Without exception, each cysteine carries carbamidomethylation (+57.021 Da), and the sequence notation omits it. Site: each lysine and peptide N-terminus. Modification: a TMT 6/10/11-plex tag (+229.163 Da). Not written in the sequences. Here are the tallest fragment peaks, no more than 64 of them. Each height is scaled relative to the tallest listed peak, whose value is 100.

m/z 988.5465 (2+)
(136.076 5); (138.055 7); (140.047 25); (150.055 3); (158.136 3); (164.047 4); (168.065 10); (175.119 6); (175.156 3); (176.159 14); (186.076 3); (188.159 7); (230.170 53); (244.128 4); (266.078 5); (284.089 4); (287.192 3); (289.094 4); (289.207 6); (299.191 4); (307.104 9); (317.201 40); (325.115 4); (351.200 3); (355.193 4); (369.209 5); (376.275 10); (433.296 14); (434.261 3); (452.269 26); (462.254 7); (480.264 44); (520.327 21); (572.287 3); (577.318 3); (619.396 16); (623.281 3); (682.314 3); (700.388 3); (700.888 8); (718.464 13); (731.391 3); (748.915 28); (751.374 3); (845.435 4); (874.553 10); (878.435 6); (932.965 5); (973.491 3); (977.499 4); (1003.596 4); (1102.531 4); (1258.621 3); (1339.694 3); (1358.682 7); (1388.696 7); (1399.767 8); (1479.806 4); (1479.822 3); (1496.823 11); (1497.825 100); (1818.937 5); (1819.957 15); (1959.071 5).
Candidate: SYPPGNQEGVVVSGK, probability 0.99
Modified residues: only the fixed ones
Intensity explained: 53%
Backbone bonds with an ion: 12 of 14
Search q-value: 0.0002
Source protein: Probable cytosolic iron-sulfur protein assembly protein CIAO1 homolog (v1g226592, A7RWD2)
Position in protein: 212-226
Species: Nematostella vectensis
Precursor neutral mass: 1975.078 Da
Order not shown by the fragments: P4-G5, G9-V10
Marked peaks:
mz,ion
136.076,immonium Y
230.170,intact tag
244.128,internal VSG
289.207,a1
317.201,b1
376.275,y1
433.296,y2
452.269,a2
462.254,b2-H2O
480.264,b2
520.327,y3
577.318,b3
619.396,y4
623.281,internal PPGNQE
700.388,y12(2+)
718.464,y5
731.391,b5
748.915,y13(2+)
845.435,b6
874.553,y7
973.491,b7
1003.596,y8
1102.531,b8
1258.621,b10
1399.767,y12
1479.806,y13-NH3
1496.823,y13

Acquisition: Sample: Nematostella vectensis. Recorded for this sample: material: decellularized mesoglea (extracellular matrix). The enzyme used for digestion was trypsin. Data acquired on Q Exactive.